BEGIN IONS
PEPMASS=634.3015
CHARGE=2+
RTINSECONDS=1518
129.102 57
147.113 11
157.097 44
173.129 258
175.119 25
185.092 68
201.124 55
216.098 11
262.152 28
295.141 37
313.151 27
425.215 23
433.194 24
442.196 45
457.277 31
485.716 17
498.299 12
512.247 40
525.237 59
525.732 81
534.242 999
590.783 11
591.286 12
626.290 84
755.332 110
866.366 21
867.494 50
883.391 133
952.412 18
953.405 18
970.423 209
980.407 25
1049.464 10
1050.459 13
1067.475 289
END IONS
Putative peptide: SLPSQENSYSR (prob. 99%)
Mass error: +3.5 ppm
Intensity explained: 94%
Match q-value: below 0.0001
Precursor neutral mass: 1266.588 Da
Residues the ladder does not order: none
Peaks accounted for: PS-CO internal 157.097, a2 173.129, y1 175.119, PS internal 185.092, b2 201.124, SQ internal 216.098, y2 262.152, PSQ-H2O internal 295.141, PSQ internal 313.151, y3 425.215, y7-H2O 2+ 433.194, y7 2+ 442.196, y8 2+ 485.716, y4 512.247, y9-H2O 2+ 525.237, y9-NH3 2+ 525.732, y9 2+ 534.242, y10 2+ 590.783, y10 2+ 13C 591.286, y5 626.290, y6 755.332, y7-NH3 866.366, y7 883.391, y8-H2O 952.412, y8-NH3 953.405, y8 970.423, y9-H2O 1049.464, y9-NH3 1050.459, y9 1067.475

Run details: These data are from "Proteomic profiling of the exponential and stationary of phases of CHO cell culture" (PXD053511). Sample origin: Cricetulus griseus. Cells treated briefly with cycloheximide, pelleted, RIPA lysis with sonication, semi-automated SP3 tryptic digestion; nano-LC C18 (50 cm PepMap) 140 min gradient, Orbitrap Eclipse positive-mode DDA with HCD, Orbitrap MS2. Proteins were cut into peptides with trypsin. Acquired on Orbitrap Eclipse with HCD.